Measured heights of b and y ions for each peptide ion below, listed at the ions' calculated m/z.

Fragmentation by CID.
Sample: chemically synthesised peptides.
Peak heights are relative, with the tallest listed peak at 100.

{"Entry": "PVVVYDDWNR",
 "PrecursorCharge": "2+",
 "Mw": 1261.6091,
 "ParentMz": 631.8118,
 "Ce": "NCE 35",
 "peak_list": [[1165.56,4,"y9+"],[1088.50,2,"b9+"],[1066.50,82,"y8+"],[974.46,2,"b8+"],[967.43,73,"y7+"],[868.36,100,"y6+"],[788.38,8,"b7+"],[705.30,33,"y5+"],[673.36,10,"b6+"],[590.27,16,"y4+"],[583.29,2,"y9++"],[558.33,12,"b5+"],[533.75,3,"y8++"],[475.24,13,"y3+"],[395.27,22,"b4+"],[296.20,36,"b3+"],[289.16,2,"y2+"],[197.13,20,"b2+"]]}

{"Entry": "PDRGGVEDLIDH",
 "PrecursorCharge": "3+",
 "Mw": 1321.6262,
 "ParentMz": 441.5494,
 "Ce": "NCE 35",
 "peak_list": [[939.45,5,"b9+"],[826.37,13,"b8+"],[741.34,11,"y6+"],[711.34,13,"b7+"],[613.29,40,"y11++"],[612.30,43,"y5+"],[584.29,32,"b11++"],[582.30,30,"b6+"],[555.78,9,"y10++"],[497.27,24,"y4+"],[483.23,10,"b5+"],[470.23,23,"b9++"],[426.21,20,"b4+"],[420.71,16,"y7++"],[413.69,100,"b8++"],[384.19,45,"y3+"],[371.17,7,"y6++"],[369.19,6,"b3+"],[356.17,62,"b7++"],[306.65,3,"y5++"],[291.65,16,"b6++"],[271.10,23,"y2+"],[249.14,8,"y4++"],[242.12,1,"b5++"],[213.09,3,"b2+"],[185.10,3,"b3++"],[156.08,16,"y1+"],[136.06,1,"y2++"]]}

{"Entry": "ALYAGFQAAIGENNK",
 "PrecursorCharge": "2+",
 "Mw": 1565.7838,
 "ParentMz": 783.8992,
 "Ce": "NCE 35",
 "peak_list": [[1420.69,9,"b14+"],[1382.67,2,"y13+"],[1306.64,5,"b13+"],[1219.61,19,"y12+"],[1192.60,22,"b12+"],[1148.57,35,"y11+"],[1091.55,16,"y10+"],[1063.56,20,"b11+"],[1006.54,75,"b10+"],[944.48,21,"y9+"],[893.45,33,"b9+"],[822.41,24,"b8+"],[816.42,30,"y8+"],[751.38,34,"b7+"],[748.38,6,"y14++"],[745.38,32,"y7+"],[691.84,45,"y13++"],[674.35,42,"y6+"],[623.32,12,"b6+"],[610.31,6,"y12++"],[574.79,1,"y11++"],[561.26,100,"y5+"],[546.28,2,"y10++"],[504.24,14,"y4+"],[476.25,5,"b5+"],[472.74,1,"y9++"],[419.23,6,"b4+"],[375.20,12,"y3+"],[373.20,3,"y7++"],[348.19,7,"b3+"],[261.16,3,"y2+"]]}

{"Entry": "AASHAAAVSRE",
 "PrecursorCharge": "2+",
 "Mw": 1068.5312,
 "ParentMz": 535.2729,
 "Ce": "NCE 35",
 "peak_list": [[927.46,4,"y9+"],[840.43,6,"y8+"],[766.38,3,"b9+"],[703.37,83,"y7+"],[679.35,16,"b8+"],[632.34,100,"y6+"],[580.28,14,"b7+"],[561.30,44,"y5+"],[509.25,25,"b6+"],[499.75,8,"y10++"],[490.26,30,"y4+"],[464.24,59,"y9++"],[461.75,39,"b10++"],[438.21,55,"b5+"],[420.72,71,"y8++"],[391.19,24,"y3+"],[367.17,18,"b4+"],[304.16,5,"y2+"],[281.15,9,"y5++"]]}

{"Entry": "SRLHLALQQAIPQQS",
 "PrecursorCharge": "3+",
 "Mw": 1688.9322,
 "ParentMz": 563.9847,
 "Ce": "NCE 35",
 "peak_list": [[792.95,4,"b14++"],[728.92,29,"b13++"],[664.89,2,"b12++"],[616.37,100,"b11++"],[524.31,6,"b9++"],[494.28,1,"b4+"],[460.28,11,"b8++"],[459.22,32,"y4+"],[396.25,1,"b7++"],[234.11,2,"y2+"]]}

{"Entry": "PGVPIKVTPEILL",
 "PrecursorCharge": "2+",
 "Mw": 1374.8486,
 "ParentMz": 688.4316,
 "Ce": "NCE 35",
 "peak_list": [[1131.68,24,"b11+"],[1122.71,21,"y10+"],[1018.59,7,"b10+"],[912.58,2,"y8+"],[792.50,17,"b8+"],[784.48,1,"y7+"],[622.88,100,"b12++"],[592.38,4,"b6+"],[584.37,13,"y5+"],[566.34,59,"b11++"],[561.86,4,"y10++"],[509.80,5,"b10++"],[464.29,9,"b5+"],[254.15,9,"b3+"],[245.19,5,"y2+"]]}

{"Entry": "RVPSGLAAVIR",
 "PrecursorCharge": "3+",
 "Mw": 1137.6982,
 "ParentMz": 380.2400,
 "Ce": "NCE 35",
 "peak_list": [[752.44,3,"b8+"],[681.40,9,"b7+"],[610.37,34,"b6+"],[529.35,27,"y5+"],[497.28,19,"b5+"],[482.80,7,"b10++"],[458.31,57,"y4+"],[440.26,3,"b4+"],[426.26,24,"b9++"],[387.27,43,"y3+"],[350.23,1,"y7++"],[341.21,100,"b7++"],[321.72,3,"y6++"],[305.69,29,"b6++"],[288.20,22,"y2+"],[265.18,39,"y5++"],[256.18,3,"b2+"],[229.66,9,"y4++"],[194.14,1,"y3++"],[175.12,3,"y1+"]]}

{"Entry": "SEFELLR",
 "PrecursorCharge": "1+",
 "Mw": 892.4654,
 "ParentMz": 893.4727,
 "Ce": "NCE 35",
 "peak_list": [[806.44,1,"y6+"],[719.36,3,"b6+"],[677.40,100,"y5+"],[606.28,9,"b5+"],[530.33,3,"y4+"],[493.19,10,"b4+"],[401.29,21,"y3+"],[364.15,5,"b3+"],[288.20,2,"y2+"]]}

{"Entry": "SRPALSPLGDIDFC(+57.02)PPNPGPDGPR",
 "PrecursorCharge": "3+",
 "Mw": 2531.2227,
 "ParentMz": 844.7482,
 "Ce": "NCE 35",
 "peak_list": [[1529.74,18,"b14+"],[1425.62,4,"y13+"],[1369.71,7,"b13+"],[1310.59,2,"y12+"],[1223.10,5,"y23++"],[1222.64,7,"b12+"],[1179.56,1,"b23++"],[1163.53,9,"y11+"],[1145.05,4,"y22++"],[1107.62,3,"b11+"],[1102.53,6,"b21++"],[1004.47,55,"y19++"],[1003.50,74,"y10+"],[996.49,8,"b19++"],[994.53,6,"b10+"],[967.98,4,"b18++"],[960.95,4,"y18++"],[919.45,62,"b17++"],[906.44,15,"y9+"],[879.50,1,"b9+"],[862.43,2,"b16++"],[827.37,6,"y15++"],[822.48,3,"b8+"],[813.90,11,"b15++"],[809.39,4,"y8+"],[769.86,6,"y14++"],[765.37,100,"b14++"],[713.31,3,"y13++"],[709.40,3,"b7+"],[695.35,50,"y7+"],[685.36,19,"b13++"],[655.80,3,"y12++"],[612.35,8,"b6+"],[611.82,2,"b12++"],[598.29,4,"y6+"],[582.27,17,"y11++"],[554.31,3,"b11++"],[541.27,6,"y5+"],[525.31,3,"b5+"],[502.25,98,"y10++"],[497.77,2,"b10++"],[453.73,3,"y9++"],[348.18,5,"y7++"],[329.19,10,"y3+"]]}

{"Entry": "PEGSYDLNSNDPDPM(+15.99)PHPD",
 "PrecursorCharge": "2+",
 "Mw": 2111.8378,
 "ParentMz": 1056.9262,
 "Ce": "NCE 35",
 "peak_list": [[1742.70,1,"y15+"],[1648.64,2,"b15+"],[1579.63,4,"y14+"],[1464.61,10,"y13+"],[1404.56,77,"b13+"],[1351.52,12,"y12+"],[1237.48,11,"y11+"],[1192.48,80,"b11+"],[1150.45,5,"y10+"],[1077.45,3,"b10+"],[1036.40,6,"y9+"],[1008.40,1,"y18++"],[990.41,2,"b18++"],[963.41,2,"b9+"],[943.88,5,"y17++"],[941.88,13,"b17++"],[921.38,76,"y8+"],[876.37,6,"b8+"],[824.32,1,"y7+"],[762.33,5,"b7+"],[709.30,100,"y6+"],[649.25,12,"b6+"],[534.22,2,"b5+"],[465.21,11,"y4+"]]}

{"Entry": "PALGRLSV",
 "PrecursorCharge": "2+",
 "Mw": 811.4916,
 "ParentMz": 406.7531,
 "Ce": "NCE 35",
 "peak_list": [[715.45,30,"y7+"],[695.42,4,"b7+"],[644.41,100,"y6+"],[608.39,3,"b6+"],[531.32,37,"y5+"],[495.30,2,"b5+"],[474.30,2,"y4+"],[358.23,1,"y7++"],[348.21,19,"b7++"],[339.20,3,"b4+"],[322.71,2,"y6++"],[304.70,2,"b6++"],[282.18,11,"b3+"],[248.16,1,"b5++"],[205.12,2,"y2+"],[169.10,40,"b2+"]]}

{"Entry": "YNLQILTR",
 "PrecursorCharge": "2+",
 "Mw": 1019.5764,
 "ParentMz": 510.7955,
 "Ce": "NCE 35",
 "peak_list": [[857.52,5,"y7+"],[846.47,3,"b7+"],[745.42,8,"b6+"],[743.48,56,"y6+"],[632.34,10,"b5+"],[630.39,39,"y5+"],[519.26,3,"b4+"],[502.33,100,"y4+"],[429.26,3,"y7++"],[391.20,19,"b3+"],[389.25,37,"y3+"],[372.24,4,"y6++"],[278.11,45,"b2+"],[276.17,21,"y2+"],[175.12,7,"y1+"]]}